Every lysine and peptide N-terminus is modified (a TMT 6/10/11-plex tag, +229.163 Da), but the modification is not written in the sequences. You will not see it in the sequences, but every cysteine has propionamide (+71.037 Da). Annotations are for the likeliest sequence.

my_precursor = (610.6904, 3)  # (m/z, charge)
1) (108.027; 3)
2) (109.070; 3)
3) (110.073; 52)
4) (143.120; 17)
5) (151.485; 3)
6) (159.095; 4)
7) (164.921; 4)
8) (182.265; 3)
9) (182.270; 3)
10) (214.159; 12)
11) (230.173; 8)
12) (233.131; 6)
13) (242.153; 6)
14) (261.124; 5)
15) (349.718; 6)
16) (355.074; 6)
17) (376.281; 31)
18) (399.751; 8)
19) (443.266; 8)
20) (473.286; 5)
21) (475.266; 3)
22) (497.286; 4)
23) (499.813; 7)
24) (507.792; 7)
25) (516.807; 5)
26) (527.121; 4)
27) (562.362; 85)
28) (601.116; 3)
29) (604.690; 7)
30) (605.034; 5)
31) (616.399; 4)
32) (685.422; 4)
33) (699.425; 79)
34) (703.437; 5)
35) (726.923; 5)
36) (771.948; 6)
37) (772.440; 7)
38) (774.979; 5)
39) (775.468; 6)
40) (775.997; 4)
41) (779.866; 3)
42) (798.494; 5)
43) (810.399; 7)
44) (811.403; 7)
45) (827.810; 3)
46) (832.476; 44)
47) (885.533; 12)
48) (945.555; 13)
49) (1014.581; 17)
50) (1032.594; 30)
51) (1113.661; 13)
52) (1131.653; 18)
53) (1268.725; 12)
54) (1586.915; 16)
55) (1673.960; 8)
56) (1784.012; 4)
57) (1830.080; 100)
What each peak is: 376.281 -> y1 +K, 562.362 -> y2 +W, 699.425 -> y3 +H, 798.494 -> y4 +V, 399.751 -> y4²⁺, 885.533 -> y5 +S, 443.266 -> y5²⁺, 499.813 -> y6²⁺ +I, 616.399 -> b4, 703.437 -> b5 +S, 832.476 -> b6 +E, 945.555 -> b7 +I, 1032.594 -> b8 +S, 1131.653 -> b9 +V, 1268.725 -> b10 +H, 685.422 -> b5-H2O, 1014.581 -> b8-H2O, 1113.661 -> b9-H2O, 604.690 -> precursor-H2O³⁺, 1830.080 -> precursor, 110.073 -> imm H, 159.095 -> imm W, 230.173 -> tag ion
Proposed peptides:
#1 VLSSSEISVHWK [0.99]
Chemical formula: C78[13C]8H138N18[15N]2O23 | Theoretical neutral mass: 1829.0453 Da | Bonds covered: 8 of 11 | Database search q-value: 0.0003 | From protein: Contactin-1 (Cntn1, P12960) | Position in protein: 821-832 | Organism: Mus musculus | Measured neutral mass: 1829.049 Da

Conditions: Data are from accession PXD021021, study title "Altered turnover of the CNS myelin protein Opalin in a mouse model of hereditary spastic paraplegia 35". The sample was prepared from Mus musculus. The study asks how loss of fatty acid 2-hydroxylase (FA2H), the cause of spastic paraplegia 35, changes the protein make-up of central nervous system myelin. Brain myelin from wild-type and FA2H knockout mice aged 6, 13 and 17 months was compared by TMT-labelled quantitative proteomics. Sample conditions: material: brain myelin; mixed conditions: wild type and FA2H knockout at 6, 13 and 17 months. Enzyme: trypsin. Measured on LTQ Orbitrap Velos. The peak lists were processed by MaxQuant, which moves fragments of known charge to their 1+ m/z.